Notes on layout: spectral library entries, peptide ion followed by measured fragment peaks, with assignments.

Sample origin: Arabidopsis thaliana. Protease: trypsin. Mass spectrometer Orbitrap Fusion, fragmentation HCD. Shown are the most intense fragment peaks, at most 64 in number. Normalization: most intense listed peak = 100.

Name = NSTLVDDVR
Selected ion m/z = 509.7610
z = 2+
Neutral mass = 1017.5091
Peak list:
274.1873 -- 100 (y2)
603.3085 -- 80 (y5)
716.3913 -- 63 (y6)
817.4382 -- 50 (y7)
504.2408 -- 35 (y4)
285.1193 -- 28 (b3-H2O)
202.0820 -- 27 (b2)
174.0871 -- 26 (a2)
389.2142 -- 17 (y3)
175.1188 -- 16 (y1)
914.4543 -- 15
86.0962 -- 14 (imm(L/I))
157.0605 -- 12
88.0390 -- 10 (imm(D))
267.1087 -- 9
187.1439 -- 9 (internal TL-CO)
87.0550 -- 9 (a1)
398.2030 -- 7 (b4-H2O)
129.0654 -- 6
268.0927 -- 6
197.1282 -- 6 (internal TL-H2O)
84.0443 -- 5
223.0821 -- 5
115.0499 -- 5
303.1299 -- 5 (b3)
904.4720 -- 5 (y8)
215.1389 -- 5 (internal TL)
284.1608 -- 4
169.1332 -- 4
171.0761 -- 4 (internal ST-H2O)
330.1288 -- 4 (internal VDD)
185.1645 -- 4 (internal LV-CO)
184.0716 -- 4 (b2-H2O)
185.0558 -- 3 (b2-NH3)
257.1602 -- 3 (y2-NH3)
286.1040 -- 3 (b3-NH3)
417.1483 -- 3
478.2460 -- 3
400.2174 -- 3 (y7-H2O²⁺)
102.0548 -- 3
158.0921 -- 3 (y1-NH3)
443.2132 -- 3 (internal LVDD)
487.2156 -- 3 (y4-NH3)
799.4286 -- 2 (y7-H2O)
189.0868 -- 2 (internal ST)
491.7509 -- 2
312.1553 -- 2
156.0761 -- 2
213.1599 -- 2 (internal LV)
161.0915 -- 2 (internal ST-CO)
79.5967 -- 2
206.0556 -- 2
381.1762 -- 2
335.1714 -- 2
98.0233 -- 2
648.3472 -- 2
129.1021 -- 2
408.6350 -- 2
181.6366 -- 2
240.0981 -- 2
266.1504 -- 2
258.1079 -- 2
819.4171 -- 2
173.1282 -- 2
How sure: almost certain

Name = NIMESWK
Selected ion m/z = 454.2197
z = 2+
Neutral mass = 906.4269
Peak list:
200.1392 -- 100 (a2)
680.3079 -- 50 (y5)
86.0960 -- 39 (imm(L/I))
420.2249 -- 27 (y3)
549.2682 -- 24 (y4)
155.1176 -- 21
333.1927 -- 17 (y2)
147.1124 -- 16 (y1)
183.1124 -- 16
159.0914 -- 15 (imm(W))
88.0389 -- 15
261.0907 -- 13 (internal ME)
348.1223 -- 13 (internal MES)
402.1929 -- 13
129.1019 -- 12 (y1-H2O)
228.1342 -- 11 (b2)
141.1017 -- 10
531.2568 -- 10 (y4-H2O)
325.1213 -- 9
84.0805 -- 9 (imm(K-NH3))
130.0859 -- 8 (y1-NH3)
181.6289 -- 8
330.1125 -- 7 (internal MES-H2O)
246.1237 -- 7 (internal SW-CO)
274.1186 -- 6 (internal SW)
437.1956 -- 6
803.3777 -- 5
87.0550 -- 5 (a1)
104.0528 -- 5 (imm(M))
793.3939 -- 4 (y6)
516.1901 -- 3
484.2206 -- 3
506.2059 -- 3
297.1281 -- 3
233.0953 -- 3 (internal ME-CO)
534.2050 -- 3 (internal MESW)
255.1181 -- 3
201.1216 -- 3
200.1173 -- 3
288.1698 -- 3
416.1928 -- 3
228.1124 -- 2
187.0855 -- 2
263.8922 -- 2
217.1357 -- 2
306.8485 -- 2
621.8915 -- 2
648.1191 -- 2
104.3658 -- 2
105.7484 -- 2
How sure: almost certain

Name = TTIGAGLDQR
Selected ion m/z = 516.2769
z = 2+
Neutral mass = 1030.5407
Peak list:
716.3672 -- 100 (y7)
86.0959 -- 51 (imm(L/I))
829.4506 -- 44 (y8)
303.1769 -- 38 (y2)
588.3092 -- 27 (y5)
203.1021 -- 25 (b2)
175.1070 -- 20 (a2)
659.3449 -- 20 (y6)
130.0857 -- 17
185.0915 -- 17 (b2-H2O)
298.1758 -- 10 (b3-H2O)
187.1438 -- 8 (internal TI-CO)
171.1122 -- 8 (internal IG)
181.6340 -- 8
157.0968 -- 7
485.2569 -- 5
84.0803 -- 4
418.2003 -- 4 (y3)
286.1461 -- 4
415.2295 -- 4 (y8²⁺)
159.0763 -- 4
373.2109 -- 4 (b4)
175.1213 -- 4 (y1)
84.0439 -- 4 (imm(Q-NH3))
242.1492 -- 3 (internal IGA)
385.2075 -- 3
531.2922 -- 3 (y4)
197.1280 -- 3 (internal TI-H2O)
187.1073 -- 3
129.1018 -- 3
494.2185 -- 3
215.1383 -- 3 (internal TI)
699.3452 -- 3 (y7-NH3)
507.2831 -- 3
201.1231 -- 3
226.1545 -- 3
112.0757 -- 3
129.0653 -- 3 (internal GA)
147.0760 -- 2
385.6949 -- 2
355.1964 -- 2 (b4-H2O)
371.6924 -- 2
101.0704 -- 2 (imm(Q))
313.1512 -- 2
371.2000 -- 2
755.7646 -- 2
254.1504 -- 2
804.4418 -- 2
384.7025 -- 2
330.1788 -- 2 (y6²⁺)
141.0664 -- 2
91.0724 -- 2
120.0808 -- 2
146.8826 -- 2
120.4898 -- 2
142.6260 -- 2
285.1632 -- 2
184.2616 -- 2
355.8952 -- 2
122.7209 -- 1
How sure: almost certain

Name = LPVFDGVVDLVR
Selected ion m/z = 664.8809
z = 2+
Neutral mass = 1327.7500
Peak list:
1019.5519 -- 100 (y9)
872.4836 -- 47 (y8)
211.1439 -- 44 (b2)
757.4572 -- 40 (y7)
1118.6183 -- 40 (y10)
169.1335 -- 31 (internal PV-CO)
608.3456 -- 28 (y11²⁺)
197.1283 -- 23 (internal PV)
181.6233 -- 23
183.1487 -- 17 (a2)
1215.6637 -- 14 (y11)
601.3645 -- 13 (y5)
387.2728 -- 12 (y3)
120.0807 -- 11 (imm(F))
310.2155 -- 10 (b3)
536.8531 -- 8
459.2247 -- 8 (internal PVFD)
685.2076 -- 7
964.4547 -- 7
274.6145 -- 6
172.4219 -- 5
173.8087 -- 5
127.4987 -- 5
115.1631 -- 5
131.0196 -- 5
127.4242 -- 5
129.1984 -- 4
How sure: almost certain